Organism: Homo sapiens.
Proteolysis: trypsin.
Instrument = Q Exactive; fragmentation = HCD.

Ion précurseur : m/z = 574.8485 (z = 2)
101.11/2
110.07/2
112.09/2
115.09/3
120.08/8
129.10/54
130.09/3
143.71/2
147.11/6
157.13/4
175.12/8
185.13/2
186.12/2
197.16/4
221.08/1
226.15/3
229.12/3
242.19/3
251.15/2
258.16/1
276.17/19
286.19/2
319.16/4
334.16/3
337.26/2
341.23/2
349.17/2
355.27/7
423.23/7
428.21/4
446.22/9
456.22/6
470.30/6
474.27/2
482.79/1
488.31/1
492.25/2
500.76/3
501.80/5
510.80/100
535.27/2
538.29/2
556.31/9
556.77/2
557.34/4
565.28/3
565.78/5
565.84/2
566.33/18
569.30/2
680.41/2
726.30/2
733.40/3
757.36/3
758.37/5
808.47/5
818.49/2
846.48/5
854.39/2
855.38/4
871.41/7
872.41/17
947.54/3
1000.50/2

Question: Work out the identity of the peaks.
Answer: 147.11 [y1 +K] | 680.41 [y5] | 808.47 [y6 +Q] | 482.79 [y7 2+ +R] | 185.13 [b2 +AL] | 341.23 [b3 +R] | 733.40 [b6 +QTY] | 846.48 [b7 +I] | 501.80 [b8 2+ +R] | 129.10 [y1-H2O] | 130.09 [y1-NH3] | 286.19 [y2-NH3] | 947.54 [y7-NH3] | 474.27 [y7-NH3 2+] | 157.13 [a2] | 818.49 [a7] | 565.84 [p-H2O 2+] | 566.33 [p-NH3 2+] | 101.11 [imm. K] | 112.09 [imm. R-NH3]

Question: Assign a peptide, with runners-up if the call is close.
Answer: ALRQTYIRK, near certain

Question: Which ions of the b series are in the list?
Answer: b2, b3, b6, b7 and b8.

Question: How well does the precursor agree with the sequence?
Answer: The error is -0.1 ppm, given a calculated m/z of 574.8486.